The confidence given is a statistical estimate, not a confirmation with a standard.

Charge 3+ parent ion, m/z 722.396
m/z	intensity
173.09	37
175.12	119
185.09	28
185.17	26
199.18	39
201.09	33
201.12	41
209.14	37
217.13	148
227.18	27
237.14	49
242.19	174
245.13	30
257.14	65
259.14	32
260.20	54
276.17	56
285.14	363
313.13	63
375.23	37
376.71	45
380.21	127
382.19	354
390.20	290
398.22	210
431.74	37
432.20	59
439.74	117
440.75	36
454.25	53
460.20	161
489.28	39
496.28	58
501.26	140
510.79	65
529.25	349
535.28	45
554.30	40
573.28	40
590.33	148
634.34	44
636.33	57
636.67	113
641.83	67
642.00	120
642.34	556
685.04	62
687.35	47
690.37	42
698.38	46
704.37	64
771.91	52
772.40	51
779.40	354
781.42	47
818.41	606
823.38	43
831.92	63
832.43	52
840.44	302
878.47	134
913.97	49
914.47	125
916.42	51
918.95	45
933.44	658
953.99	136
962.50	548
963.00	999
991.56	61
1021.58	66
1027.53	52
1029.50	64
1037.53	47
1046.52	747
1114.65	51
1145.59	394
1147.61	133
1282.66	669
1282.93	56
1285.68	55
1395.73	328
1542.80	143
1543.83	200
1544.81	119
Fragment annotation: 175.12 is y1 | 201.12 is internal-VT | 209.14 is internal-HV-28 | 217.13 is internal-PF-28 | 237.14 is internal-HV | 242.19 is b2 | 245.13 is internal-PF | 257.14 is internal-FH-28 | 259.14 is y2-17 | 276.17 is y2 | 285.14 is internal-FH | 375.23 is y3 | 382.19 is internal-PFH | 398.22 is internal-HFI | 432.20 is internal-FHF | 489.28 is y4 | 510.79 is b8^2+ | 529.25 is internal-PFHF | 590.33 is y5 | 641.83 is y11^2+ | 642.00 is y16^3+ | 642.34 is internal-PFHFI | 687.35 is y6-17 | 698.38 is y12^2+ | 704.37 is y6 | 771.91 is y13^2+ | 779.40 is internal-PFHFIH | 818.41 is y7 | 831.92 is y14-17^2+ | 840.44 is y14^2+ | 913.97 is y15^2+ | 916.42 is y8-17 | 933.44 is y8 | 953.99 is y16-17^2+ | 962.50 is y16^2+ | 963.00 is y16^2+ 13C | 1029.50 is y9-17 | 1046.52 is y9 | 1145.59 is y10 | 1282.66 is y11 | 1395.73 is y12 | 1542.80 is y13
Putative IDs:
* IKPFHFIHVLDNNTNVTR [99%]
Formula: C99H153N29O26
Intensity explained: 75%
Source protein: Major vault protein alpha (mvpA, P34118)
Location: 10-27
Species: Dictyostelium discoideum

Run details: Origin (species): Dictyostelium discoideum. The peptides come from proteins digested with trypsin. Fragment spectra were generated by HCD and measured on Q Exactive.